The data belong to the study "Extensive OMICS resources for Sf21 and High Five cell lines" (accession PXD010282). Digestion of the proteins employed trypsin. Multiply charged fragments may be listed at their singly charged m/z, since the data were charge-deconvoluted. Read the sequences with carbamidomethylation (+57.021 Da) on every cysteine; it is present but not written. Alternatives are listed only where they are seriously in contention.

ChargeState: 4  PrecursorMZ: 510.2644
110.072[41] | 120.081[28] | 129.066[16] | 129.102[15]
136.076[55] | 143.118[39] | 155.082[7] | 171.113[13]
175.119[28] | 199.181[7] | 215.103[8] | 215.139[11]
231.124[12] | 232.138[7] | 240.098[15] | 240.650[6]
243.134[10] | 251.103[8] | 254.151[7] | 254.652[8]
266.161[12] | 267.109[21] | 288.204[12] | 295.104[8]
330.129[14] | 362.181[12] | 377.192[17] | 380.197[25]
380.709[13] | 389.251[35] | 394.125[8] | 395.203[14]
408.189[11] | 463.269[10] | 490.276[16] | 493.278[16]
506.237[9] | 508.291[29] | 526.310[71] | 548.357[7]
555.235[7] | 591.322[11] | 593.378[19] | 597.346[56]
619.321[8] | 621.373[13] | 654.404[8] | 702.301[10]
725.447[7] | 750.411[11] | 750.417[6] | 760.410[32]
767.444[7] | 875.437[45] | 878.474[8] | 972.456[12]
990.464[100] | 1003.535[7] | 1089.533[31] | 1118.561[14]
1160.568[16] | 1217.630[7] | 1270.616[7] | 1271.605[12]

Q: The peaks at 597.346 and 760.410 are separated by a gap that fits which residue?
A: Between the peaks lies a gap of 163.064, matching tyrosine (Y), for which the residue mass is 163.063.

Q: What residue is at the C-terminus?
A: R, that is, arginine.

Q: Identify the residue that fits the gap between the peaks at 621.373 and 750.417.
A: Observed difference: 129.044. Matching residue: glutamate (E). Residue mass: 129.043.

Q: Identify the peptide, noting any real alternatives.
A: KHEILEQAVDDYAHTIR, firm, 99%

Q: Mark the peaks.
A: H immonium at 110.072, Y immonium at 136.076, int(AV-CO) at 143.118, int(AV) at 171.113, y1 at 175.119, int(VD) at 215.103, int(TI) at 215.139, int(EI) at 243.134, b2 at 266.161, int(HE) at 267.109, y2 at 288.204, int(VDD) at 330.129, b3-H2O at 377.192, y6²⁺ at 380.709, y3 at 389.251, int(DDY) at 394.125, b3 at 395.203, b4-H2O at 490.276, int(HEIL) at 493.278, b4 at 508.291, y4 at 526.310, a5 at 593.378, y5 at 597.346, b5 at 621.373, b6 at 750.417, y6 at 760.410, y7 at 875.437, b7 at 878.474, y8-H2O at 972.456, y8 at 990.464, y9 at 1089.533, y10 at 1160.568, y11-H2O at 1270.616, y11-NH3 at 1271.605

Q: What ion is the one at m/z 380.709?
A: The identity of the m/z 380.709 peak is y6²⁺: the last 6 residues (YAHTIR), charge 2+.